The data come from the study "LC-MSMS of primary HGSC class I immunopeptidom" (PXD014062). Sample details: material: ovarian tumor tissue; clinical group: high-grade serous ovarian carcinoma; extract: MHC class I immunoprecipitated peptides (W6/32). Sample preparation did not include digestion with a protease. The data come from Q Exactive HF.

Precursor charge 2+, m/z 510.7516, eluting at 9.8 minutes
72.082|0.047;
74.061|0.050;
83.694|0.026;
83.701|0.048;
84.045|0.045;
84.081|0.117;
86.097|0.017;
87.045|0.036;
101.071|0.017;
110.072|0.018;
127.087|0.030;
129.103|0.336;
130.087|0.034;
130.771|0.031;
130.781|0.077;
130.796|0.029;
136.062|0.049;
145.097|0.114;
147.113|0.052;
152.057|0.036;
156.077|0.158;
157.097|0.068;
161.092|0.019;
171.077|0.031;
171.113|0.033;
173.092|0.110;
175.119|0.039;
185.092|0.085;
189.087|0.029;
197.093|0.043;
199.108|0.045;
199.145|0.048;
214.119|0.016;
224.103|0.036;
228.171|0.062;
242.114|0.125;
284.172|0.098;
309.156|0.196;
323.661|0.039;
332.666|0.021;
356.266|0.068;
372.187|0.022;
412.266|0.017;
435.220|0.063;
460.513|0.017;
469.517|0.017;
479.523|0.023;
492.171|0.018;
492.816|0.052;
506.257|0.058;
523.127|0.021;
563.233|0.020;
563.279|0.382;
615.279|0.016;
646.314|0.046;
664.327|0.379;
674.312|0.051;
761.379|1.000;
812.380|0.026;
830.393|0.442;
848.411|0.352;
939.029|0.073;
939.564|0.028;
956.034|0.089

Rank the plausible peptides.
ATSPTGASNSK
Confidence: near certain, 99%

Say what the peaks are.
- 74.061: imm. T
- 84.081: imm. K-NH3
- 129.103: y(1)-H2O+
- 130.087: y(1)-NH3+
- 145.097: a(2)+
- 147.113: y(1)+
- 157.097: internal-SP-CO
- 161.092: internal-TS-CO
- 171.077: internal-TS-H2O
- 171.113: internal-PT-CO
- 173.092: b(2)+
- 185.092: internal-SP
- 189.087: internal-TS
- 199.108: internal-PT
- 242.114: b(3)-H2O+
- 323.661: y(7)-H2O++
- 332.666: y(7)++
- 372.187: y(8)-H2O++
- 435.220: y(4)+
- 506.257: y(5)+
- 563.279: y(6)+
- 646.314: y(7)-H2O+
- 664.327: y(7)+
- 761.379: y(8)+
- 830.393: y(9)-H2O+
- 848.411: y(9)+

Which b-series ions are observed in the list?
b2.

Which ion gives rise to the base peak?
The ion observed at m/z 761.379 is y(8)+. It represents the last 8 residues (PTGASNSK), charge 1+.

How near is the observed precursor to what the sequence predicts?
The calculated m/z comes out at 510.7515, for an error of +0.3 ppm.

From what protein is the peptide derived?
Ankyrin repeat domain-containing protein 12 (ANKRD12, Q6UB98), residues 1370 to 1380.